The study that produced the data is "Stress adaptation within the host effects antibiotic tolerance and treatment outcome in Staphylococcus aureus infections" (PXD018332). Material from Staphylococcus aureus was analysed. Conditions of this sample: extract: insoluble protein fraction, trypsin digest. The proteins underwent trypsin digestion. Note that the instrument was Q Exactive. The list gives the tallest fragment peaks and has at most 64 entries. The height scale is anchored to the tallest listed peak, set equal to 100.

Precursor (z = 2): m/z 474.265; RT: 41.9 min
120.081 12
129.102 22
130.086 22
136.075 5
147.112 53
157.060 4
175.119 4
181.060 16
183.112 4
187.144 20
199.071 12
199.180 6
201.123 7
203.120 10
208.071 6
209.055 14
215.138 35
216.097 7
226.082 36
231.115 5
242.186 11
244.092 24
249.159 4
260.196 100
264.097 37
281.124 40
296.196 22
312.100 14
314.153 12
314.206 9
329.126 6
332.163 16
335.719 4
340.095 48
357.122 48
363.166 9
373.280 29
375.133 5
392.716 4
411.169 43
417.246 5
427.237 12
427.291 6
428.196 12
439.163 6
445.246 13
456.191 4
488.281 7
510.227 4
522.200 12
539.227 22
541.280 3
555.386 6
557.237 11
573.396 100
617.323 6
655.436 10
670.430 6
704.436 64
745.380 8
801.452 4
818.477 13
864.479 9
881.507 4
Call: ENMVTIIK (prob. 99%)
Mods: none | Monoisotopic mass: 946.5158 Da | Bond coverage: 6 of 7 | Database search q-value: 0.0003 | Measured neutral mass: 946.515 Da | Residues the ladder does not order: V4-T5
Identified fragments:
mz,ion
573.396,y5
260.196,y2
704.436,y6
147.112,y1
357.122,b3-18
226.082,b2-18
215.138,int TI
373.280,y3
244.092,b2
130.086,y1-17
129.102,y1-18
296.196,int VTI-18
187.144,int TI-28
332.163,int MVT
445.246,int MVTI
818.477,y7
314.153,int MVT-18
557.237,b5-18
242.186,y2-18
203.120,int MV-28
314.206,int VTI
201.123,int VT
216.097,a2
427.291,int VTII
555.386,y5-18
231.115,int MV
375.133,b3
456.191,b4-18
183.112,int VT-18
801.452,y7-17